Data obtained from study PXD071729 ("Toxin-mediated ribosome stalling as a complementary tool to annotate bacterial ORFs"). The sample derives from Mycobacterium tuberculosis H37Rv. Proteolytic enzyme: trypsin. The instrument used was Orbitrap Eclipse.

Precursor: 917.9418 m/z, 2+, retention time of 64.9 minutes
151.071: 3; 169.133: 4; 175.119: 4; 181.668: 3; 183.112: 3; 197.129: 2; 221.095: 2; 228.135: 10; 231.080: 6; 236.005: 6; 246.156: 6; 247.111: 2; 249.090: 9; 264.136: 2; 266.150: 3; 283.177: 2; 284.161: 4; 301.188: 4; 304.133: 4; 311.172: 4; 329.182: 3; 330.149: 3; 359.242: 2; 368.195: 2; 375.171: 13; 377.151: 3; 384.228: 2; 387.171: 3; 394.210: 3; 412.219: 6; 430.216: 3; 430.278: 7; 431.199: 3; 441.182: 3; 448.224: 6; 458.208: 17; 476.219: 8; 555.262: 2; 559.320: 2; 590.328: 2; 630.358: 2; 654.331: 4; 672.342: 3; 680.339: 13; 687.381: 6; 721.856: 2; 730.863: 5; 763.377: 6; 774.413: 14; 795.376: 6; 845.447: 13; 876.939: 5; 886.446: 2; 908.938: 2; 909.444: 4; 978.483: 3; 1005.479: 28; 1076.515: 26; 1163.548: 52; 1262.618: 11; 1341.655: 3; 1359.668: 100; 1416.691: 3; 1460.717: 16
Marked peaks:
  175.119 y1 +R
  246.156 y2 +A
  359.242 y3 +I
  430.278 y4 +A
  559.320 y5 +E
  630.358 y6 +A
  687.381 y7 +G
  774.413 y8 +S
  845.447 y9 +A
  1005.479 y10 +C[Carbamidomethyl]
  1076.515 y11 +A
  1163.548 y12 +S
  1262.618 y13 +V
  1359.668 y14 +P
  680.339 y14++
  1460.717 y15 +T
  730.863 y15++
  228.135 b3 +AGV
  375.171 b4 +M[Oxidation]
  476.219 b5 +T
  672.342 b7 +PV
  1341.655 y14-H2O
  721.856 y15-H2O++
  795.376 y16-H2O++
  311.172 b4-CH4SO
  412.219 b5-CH4SO
  458.208 b5-H2O
  555.262 b6-H2O
  654.331 b7-H2O
  448.224 a5
  908.938 precursor-H2O++
  169.133 int(PV-CO)
  197.129 int(PV)
  221.095 int(M[Oxidation]T-CO)
  231.080 int(M[Oxidation]T-H2O)
  247.111 int(VM[Oxidation])
  249.090 int(M[Oxidation]T)
  266.150 int(PVS-H2O)
  284.161 int(PVS)
  304.133 int(GVM[Oxidation])
  909.444 precursor-H2O++ iso1
Sequences that fit:
1. AGVM[Oxidation]TPVSAC[Carbamidomethyl]ASGAEAIAR - confident, 99%
Elemental formula: C74H127N23O27S2
Monoisotopic mass: 1833.8713 Da
Mass error: -1.2 ppm
Share of listed intensity explained: 86%
Bonds covered: 16 of 18
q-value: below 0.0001
Protein: 3-oxoacyl-[acyl-carrier-protein] synthase 2 (kasB, P9WQD7)
Position in protein: 161-179
Neutral mass: 1833.869 Da